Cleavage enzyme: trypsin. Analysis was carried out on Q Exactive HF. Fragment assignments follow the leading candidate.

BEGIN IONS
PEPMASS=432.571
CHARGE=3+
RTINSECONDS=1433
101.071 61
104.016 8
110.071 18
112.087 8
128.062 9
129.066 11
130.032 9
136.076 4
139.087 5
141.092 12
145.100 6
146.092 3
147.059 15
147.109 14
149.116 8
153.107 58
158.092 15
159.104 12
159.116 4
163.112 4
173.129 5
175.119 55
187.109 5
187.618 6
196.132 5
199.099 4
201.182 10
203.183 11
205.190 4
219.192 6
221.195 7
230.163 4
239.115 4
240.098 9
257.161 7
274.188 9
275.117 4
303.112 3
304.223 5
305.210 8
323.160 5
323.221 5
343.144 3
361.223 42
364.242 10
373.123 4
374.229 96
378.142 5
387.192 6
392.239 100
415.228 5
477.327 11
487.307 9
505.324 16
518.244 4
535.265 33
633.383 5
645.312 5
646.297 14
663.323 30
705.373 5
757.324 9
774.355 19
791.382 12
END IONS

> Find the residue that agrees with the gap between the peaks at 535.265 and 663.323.
They sit 128.058 apart, and that matches glutamine (Q) (residue mass 128.059).

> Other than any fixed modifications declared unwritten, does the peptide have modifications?
Yes, namely an iTRAQ 8-plex tag on the N-terminus and propionamide on C5.

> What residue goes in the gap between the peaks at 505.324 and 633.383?
The gap is 128.059, which matches glutamine (Q), residue mass 128.059.

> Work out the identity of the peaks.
[(392.239, "b1"), (101.071, "imm. Q"), (175.119, "y1"), (361.223, "y3"), (535.265, "y4"), (663.323, "y5"), (774.355, "y6-NH3"), (505.324, "b2"), (158.092, "y1-NH3"), (646.297, "y5-NH3"), (791.382, "y6"), (477.327, "a2"), (274.188, "y2"), (305.210, "whole tag"), (112.087, "imm. R-NH3"), (257.161, "y2-NH3"), (387.192, "y6-H2O^2"), (645.312, "y5-H2O"), (633.383, "b3"), (187.109, "int. SV"), (323.160, "y5-H2O^2"), (518.244, "y4-NH3"), (275.117, "int. QC[Propionamide]-CO"), (303.112, "int. QC[Propionamide]")]

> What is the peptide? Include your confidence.
  [iTRAQ8plex]-SIQQC[Propionamide]SVR: 90%

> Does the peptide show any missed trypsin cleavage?
No, none.

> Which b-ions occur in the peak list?
b1, b2 and b3.

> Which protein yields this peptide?
Fibrillin-2 (FBN2, A0A452EG89), residues 145 to 152; number of other genes with the same peptide: 6.

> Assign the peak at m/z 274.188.
m/z 274.188 is assigned as y2, that is, the last 2 residues (VR), charge 1+.